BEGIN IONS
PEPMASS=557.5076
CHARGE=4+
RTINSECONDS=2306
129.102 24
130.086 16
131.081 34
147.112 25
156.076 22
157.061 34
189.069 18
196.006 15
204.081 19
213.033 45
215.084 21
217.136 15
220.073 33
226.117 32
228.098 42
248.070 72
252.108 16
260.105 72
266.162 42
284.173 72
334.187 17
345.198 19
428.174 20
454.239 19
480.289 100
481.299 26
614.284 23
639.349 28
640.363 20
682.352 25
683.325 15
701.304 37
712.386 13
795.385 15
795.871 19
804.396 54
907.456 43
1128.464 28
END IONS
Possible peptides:
1. SC(cam)AGMIPQHNHSPQSDPVHK [strong, 90%]
Mods: carbamidomethylation on C2
Theoretical neutral mass: 2226.0059 Da
Precursor error: -2.0 ppm
Bonds covered: 7 of 19
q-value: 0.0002
From protein: Ferric-chelate reductase 1 (Frrs1, A0A8I6A9S0)
Position in protein: 53-72
Observed mass: 2226.001 Da
Marked peaks: y1-H2O+ = 129.102 | y1-NH3+ = 130.086 | y1+ = 147.112 | int. GM = 189.069 | a2+ = 220.073 | int. PQ = 226.117 | b2+ = 248.070 | int. HN = 252.108 | int. AGM = 260.105 | y2-H2O+ = 266.162 | y2+ = 284.173 | int. PVH = 334.187 | y8++ = 454.239 | y4+ = 480.289 | int. PQHNH = 614.284 | y6+ = 682.352 | y12-NH3++ = 683.325 | y14-H2O++ = 795.385 | y14-NH3++ = 795.871 | y14++ = 804.396 | y8+ = 907.456

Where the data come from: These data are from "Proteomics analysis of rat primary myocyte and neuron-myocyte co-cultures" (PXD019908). Source organism: Rattus norvegicus. The digest was prepared with trypsin. Data acquired on Q Exactive.